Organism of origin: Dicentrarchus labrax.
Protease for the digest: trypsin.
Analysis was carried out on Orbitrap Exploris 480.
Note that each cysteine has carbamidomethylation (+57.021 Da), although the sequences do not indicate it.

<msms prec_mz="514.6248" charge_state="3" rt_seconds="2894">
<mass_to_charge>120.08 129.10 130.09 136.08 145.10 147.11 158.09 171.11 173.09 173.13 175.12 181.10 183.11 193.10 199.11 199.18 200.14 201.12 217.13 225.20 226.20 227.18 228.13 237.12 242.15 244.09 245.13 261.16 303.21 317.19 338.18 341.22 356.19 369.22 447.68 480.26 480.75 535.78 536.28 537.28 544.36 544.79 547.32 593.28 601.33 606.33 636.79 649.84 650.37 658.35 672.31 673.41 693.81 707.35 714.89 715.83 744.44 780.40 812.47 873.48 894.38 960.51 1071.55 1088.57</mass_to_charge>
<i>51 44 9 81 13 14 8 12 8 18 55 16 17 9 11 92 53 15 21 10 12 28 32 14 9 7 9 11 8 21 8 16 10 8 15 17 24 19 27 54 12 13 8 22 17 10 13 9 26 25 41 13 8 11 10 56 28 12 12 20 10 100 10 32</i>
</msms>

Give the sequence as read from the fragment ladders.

Neutral precursor mass: 1540.853 Da, from m/z 514.6248 at charge 3+.

y ladder, starting at 19.018 for water plus a proton, read from the C-terminus:
y1 175.12: +156.10 = R
y2 303.21: +128.09 = K
y4 544.36: +241.15 = a gap (could be L/I + Q, in either order)
y6 744.44: +200.08 = a gap (could be A + E, in either order)
y7 873.48: +129.04 = possibly E
y8 960.51: +87.03 = S
y9 1088.57: +128.06 = Q
Step from the last y ion to MH+: 453.29 = residues left unassigned

b ions: N-terminus first, starting mass one proton (1.007):
b2 227.18: +226.17 = possibly L/I + L/I
b3 341.22: +114.04 = N

Joining the ladders at b 341.22 and y 1088.57: 113.08 = L/I

Reading, N- to C-terminus: [gap 226.17]NLQS[gap 129.04][gap 200.08][gap 241.15]KR (unresolved stretches are given as masses). Read L as L or I.

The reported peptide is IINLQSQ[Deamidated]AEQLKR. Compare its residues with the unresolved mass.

II weighs 226.168, for the gap of 226.17.
Q[Deamidated] weighs 129.043, for the gap of 129.04.
AE weighs 200.080, for the gap of 200.08.
QL weighs 241.143, for the gap of 241.15.
Its calculated mass is 1540.857 Da, and the precursor gives 1540.853.

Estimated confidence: 99%
Identified fragments: 960.51 y8, 199.18 a2, 175.12 y1, 200.14 y3-NH3²⁺, 228.13 int. IN, 1088.57 y9, 744.44 y6, 227.18 b2, 536.28 y9-NH3²⁺, 658.35 y11²⁺, 480.75 y8²⁺, 873.48 y7, 535.78 y9-H2O²⁺, 601.33 y10²⁺, 341.22 b3, 544.79 y9²⁺, 544.36 y4, 1071.55 y9-NH3, 714.89 y12²⁺, 356.19 int. NLQ, 649.84 y11-NH3²⁺, 242.15 int. LQ, 303.21 y2, 158.09 y1-NH3